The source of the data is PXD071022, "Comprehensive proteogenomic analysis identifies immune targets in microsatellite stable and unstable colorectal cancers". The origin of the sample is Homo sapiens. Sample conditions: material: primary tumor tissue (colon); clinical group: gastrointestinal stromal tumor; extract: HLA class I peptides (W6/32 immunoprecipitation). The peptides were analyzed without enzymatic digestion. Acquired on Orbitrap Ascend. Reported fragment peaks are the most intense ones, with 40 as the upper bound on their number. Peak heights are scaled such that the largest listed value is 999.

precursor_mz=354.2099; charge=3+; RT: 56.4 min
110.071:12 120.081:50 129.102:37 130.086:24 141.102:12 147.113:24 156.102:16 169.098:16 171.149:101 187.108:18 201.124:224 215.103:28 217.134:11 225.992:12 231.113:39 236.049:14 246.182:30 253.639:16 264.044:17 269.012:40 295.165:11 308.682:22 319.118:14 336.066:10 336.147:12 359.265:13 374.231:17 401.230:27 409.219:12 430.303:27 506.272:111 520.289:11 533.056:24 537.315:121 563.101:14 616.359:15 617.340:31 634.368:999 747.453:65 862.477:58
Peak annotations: y1 147.113; y4 537.315; y5 634.368; y6 747.453; y6(2+) 374.231; y7 862.477; y1-H2O 129.102; y1-NH3 130.086; y4-NH3 520.289; y5-H2O 616.359; y5-NH3 617.340; y5-H2O(2+) 308.682; a2 171.149; int(VD-CO) 187.108; int(VD) 215.103; int(PFR) 401.230; F immonium 120.081
Peptide matches:
1) VVDIPFRSK | 99%
PTMs: none
Chemical formula: C49H81N13O13
Monoisotopic mass: 1059.6077 Da
Error: +0.2 ppm
Share of listed intensity explained: 70%
Stretches of unproven order: F6-S8